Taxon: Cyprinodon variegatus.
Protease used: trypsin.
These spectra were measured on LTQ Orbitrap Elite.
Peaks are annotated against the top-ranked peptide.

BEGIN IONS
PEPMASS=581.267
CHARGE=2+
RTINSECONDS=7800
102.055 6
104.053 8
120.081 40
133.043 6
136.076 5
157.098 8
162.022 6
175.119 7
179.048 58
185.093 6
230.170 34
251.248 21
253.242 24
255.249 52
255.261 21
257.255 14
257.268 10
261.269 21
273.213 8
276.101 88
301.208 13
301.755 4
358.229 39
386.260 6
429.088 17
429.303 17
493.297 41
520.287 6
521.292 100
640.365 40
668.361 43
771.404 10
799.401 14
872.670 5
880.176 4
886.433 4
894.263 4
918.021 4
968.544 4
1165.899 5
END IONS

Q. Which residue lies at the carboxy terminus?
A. C, cysteine.

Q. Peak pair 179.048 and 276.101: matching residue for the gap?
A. The match is proline (P): gap 97.053, residue mass 97.053.

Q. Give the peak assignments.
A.
179.05,y1
276.10,y2
301.21,b1
358.23,b2
521.29,b3
668.36,b4
799.40,b5
886.43,b6
273.21,a1
493.30,a3
640.37,a4
771.40,a5
157.10,int SP-28
185.09,int SP
104.05,Imm-M
120.08,Imm-F
133.04,Imm-C(cam)
136.08,Imm-Y
230.17,whole tag

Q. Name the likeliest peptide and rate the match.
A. [TMT6plex]-AGYFMSPC[Carbamidomethyl] (secure, 99%)

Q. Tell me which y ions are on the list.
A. y1 and y2.

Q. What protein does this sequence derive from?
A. Aldehyde dehydrogenase 9 family, member A1a, tandem duplicate 2 (A0A3Q2CWT6), residues 380 to 387.

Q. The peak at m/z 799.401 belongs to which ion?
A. The ion b5 gives the peak at m/z 799.401; it corresponds to the first 5 residues (AGYFM), charge 1+.